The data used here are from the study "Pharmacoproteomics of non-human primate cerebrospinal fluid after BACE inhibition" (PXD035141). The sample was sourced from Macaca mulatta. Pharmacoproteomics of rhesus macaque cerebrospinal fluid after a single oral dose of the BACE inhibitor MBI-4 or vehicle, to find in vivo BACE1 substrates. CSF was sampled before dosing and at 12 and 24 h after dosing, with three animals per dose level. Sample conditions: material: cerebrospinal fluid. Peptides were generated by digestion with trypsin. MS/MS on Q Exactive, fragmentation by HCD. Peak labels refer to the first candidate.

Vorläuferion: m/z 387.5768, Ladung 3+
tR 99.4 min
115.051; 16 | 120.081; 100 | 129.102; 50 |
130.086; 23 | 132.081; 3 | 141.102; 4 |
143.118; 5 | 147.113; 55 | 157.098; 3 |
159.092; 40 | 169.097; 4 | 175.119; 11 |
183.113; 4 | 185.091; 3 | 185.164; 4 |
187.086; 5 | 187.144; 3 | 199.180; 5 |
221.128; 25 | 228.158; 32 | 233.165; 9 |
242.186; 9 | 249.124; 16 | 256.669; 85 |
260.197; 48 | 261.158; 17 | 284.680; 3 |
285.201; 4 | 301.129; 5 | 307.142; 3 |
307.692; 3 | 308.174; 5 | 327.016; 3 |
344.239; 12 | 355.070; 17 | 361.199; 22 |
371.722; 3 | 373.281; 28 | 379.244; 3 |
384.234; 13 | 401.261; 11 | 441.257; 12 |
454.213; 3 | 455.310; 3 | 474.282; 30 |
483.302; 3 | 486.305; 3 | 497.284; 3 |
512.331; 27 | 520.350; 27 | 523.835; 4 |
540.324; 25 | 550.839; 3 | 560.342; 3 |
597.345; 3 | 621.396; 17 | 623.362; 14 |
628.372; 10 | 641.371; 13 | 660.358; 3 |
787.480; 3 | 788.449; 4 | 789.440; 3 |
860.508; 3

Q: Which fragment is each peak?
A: b2 (115.05), immonium F (120.08), y1-H2O (129.10), y1-NH3 (130.09), y1 (147.11), int GV (157.10), y3²⁺ (187.14), b5²⁺ (221.13), int FL-CO (233.17), y2-H2O (242.19), int TF (249.12), y2 (260.20), int FL (261.16), y3 (373.28), b4 (384.23), b5 (441.26), a6 (512.33), y4 (520.35), y9²⁺ (523.84), b6 (540.32), y5 (621.40), b7-H2O (623.36), b7 (641.37), b8 (788.45)

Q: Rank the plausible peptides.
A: GGLRGVTFLLK
Match confidence: almost certain, 99%
Other possibilities: none

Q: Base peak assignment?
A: Identity of m/z 120.081: immonium F - the immonium ion of phenylalanine.

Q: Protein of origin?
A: Alpha-1-B glycoprotein (A1BG, F7FJQ0), residues 189 to 199; it is shared, with other genes numbering 1.

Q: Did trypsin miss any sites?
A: Yes, 1: after R4.

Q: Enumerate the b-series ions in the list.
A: b2, b4, b5, b6, b7 and b8.